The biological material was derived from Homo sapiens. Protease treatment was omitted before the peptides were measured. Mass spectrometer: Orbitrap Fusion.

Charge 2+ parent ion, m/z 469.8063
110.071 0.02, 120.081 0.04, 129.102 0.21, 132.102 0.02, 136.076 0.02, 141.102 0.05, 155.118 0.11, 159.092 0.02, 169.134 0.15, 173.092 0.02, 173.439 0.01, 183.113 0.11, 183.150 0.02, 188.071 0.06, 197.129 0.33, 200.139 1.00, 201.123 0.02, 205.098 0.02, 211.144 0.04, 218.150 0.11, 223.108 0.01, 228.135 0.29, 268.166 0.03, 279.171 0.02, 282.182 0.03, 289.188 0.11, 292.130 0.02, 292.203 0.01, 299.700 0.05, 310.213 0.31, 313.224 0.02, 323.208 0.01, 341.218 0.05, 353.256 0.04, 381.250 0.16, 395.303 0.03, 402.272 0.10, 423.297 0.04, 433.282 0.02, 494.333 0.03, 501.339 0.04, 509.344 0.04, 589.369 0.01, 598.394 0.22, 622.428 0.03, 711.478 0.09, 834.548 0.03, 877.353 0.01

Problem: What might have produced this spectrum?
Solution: NIIPVIAKA
Confidence: very strong, 99%

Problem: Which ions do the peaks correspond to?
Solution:
ion	m/z
internal-PV-28	169.134
internal-IP-28	183.150
internal-PV	197.129
a2	200.139
y2-17	201.123
internal-IP	211.144
y2	218.150
b2	228.135
y3	289.188
y6^2+	299.700
internal-IPV	310.213
a3	313.224
b3-18	323.208
b3	341.218
internal-PVIA	381.250
y4	402.272
internal-IIPV	423.297
y5	501.339
internal-PVIAK	509.344
y6	598.394
y7	711.478